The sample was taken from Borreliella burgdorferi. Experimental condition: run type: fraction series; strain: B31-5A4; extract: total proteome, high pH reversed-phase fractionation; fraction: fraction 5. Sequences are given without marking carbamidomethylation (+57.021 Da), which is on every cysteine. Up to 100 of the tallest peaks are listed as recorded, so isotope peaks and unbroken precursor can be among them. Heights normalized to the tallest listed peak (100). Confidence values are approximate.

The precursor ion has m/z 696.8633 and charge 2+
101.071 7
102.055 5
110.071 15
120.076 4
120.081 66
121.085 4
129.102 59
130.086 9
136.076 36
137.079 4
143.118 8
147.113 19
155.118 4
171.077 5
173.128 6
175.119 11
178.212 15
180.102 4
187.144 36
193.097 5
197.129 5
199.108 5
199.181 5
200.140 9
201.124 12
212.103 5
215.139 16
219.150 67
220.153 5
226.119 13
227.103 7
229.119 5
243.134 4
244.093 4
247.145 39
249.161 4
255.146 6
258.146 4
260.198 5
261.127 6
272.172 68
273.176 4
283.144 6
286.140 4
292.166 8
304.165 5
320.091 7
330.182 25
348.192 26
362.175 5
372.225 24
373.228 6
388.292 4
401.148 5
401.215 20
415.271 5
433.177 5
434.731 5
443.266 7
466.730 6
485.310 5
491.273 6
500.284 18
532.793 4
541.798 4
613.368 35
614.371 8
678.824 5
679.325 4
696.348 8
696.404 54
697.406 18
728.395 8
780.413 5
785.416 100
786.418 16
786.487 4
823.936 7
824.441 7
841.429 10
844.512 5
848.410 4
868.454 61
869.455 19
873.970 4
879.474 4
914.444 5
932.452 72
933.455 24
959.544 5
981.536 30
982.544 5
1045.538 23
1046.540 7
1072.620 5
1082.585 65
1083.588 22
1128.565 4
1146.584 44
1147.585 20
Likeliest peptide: FVTLM[Oxidation]GDLVEPR 0.99
Elemental formula: C62H101N15O19S
Mass error: +0.1 ppm
Intensity explained: 69%
Backbone bonds with an ion: 10 of 11
Residues the ladder does not order: F1-V2
Annotated peaks: y(1)+ = 175.119; y(2)+ = 272.172; y(3)+ = 401.215; y(4)+ = 500.284; y(5)+ = 613.368; y(6)+ = 728.395; y(7)+ = 785.416; y(8)+ = 932.452; y(8)++ = 466.730; y(9)+ = 1045.538; y(10)+ = 1146.584; b(2)+ = 247.145; b(3)+ = 348.192; y(2)-NH3+ = 255.146; y(8)-CH4SO+ = 868.454; y(8)-H2O+ = 914.444; y(8)-CH4SO++ = 434.731; y(9)-CH4SO+ = 981.536; y(10)-CH4SO+ = 1082.585; y(10)-H2O+ = 1128.565; b(3)-H2O+ = 330.182; b(4)-H2O+ = 443.266; a(2)+ = 219.150; internal-VT-CO = 173.128; internal-TL-CO = 187.144; internal-TL-H2O = 197.129; internal-EP-CO = 199.108; internal-VT = 201.124; internal-TL = 215.139; internal-EP = 227.103; internal-DL = 229.119; internal-LM[Oxidation] = 261.127; internal-GDL = 286.140; internal-M[Oxidation]GD = 320.091; internal-TLM[Oxidation] = 362.175; internal-LM[Oxidation]GD = 433.177; imm. E = 102.055; imm. F = 120.081; imm. F M+1 = 121.085; a(2)+ M+1 = 220.153; y(2)+ M+1 = 273.176; y(5)+ M+1 = 614.371; y(7)+ M+1 = 786.418; y(8)-CH4SO+ M+1 = 869.455; y(8)+ M+1 = 933.455; y(9)-CH4SO+ M+1 = 982.544; y(9)+ M+1 = 1046.540; y(10)-CH4SO+ M+1 = 1083.588; y(10)+ M+1 = 1147.585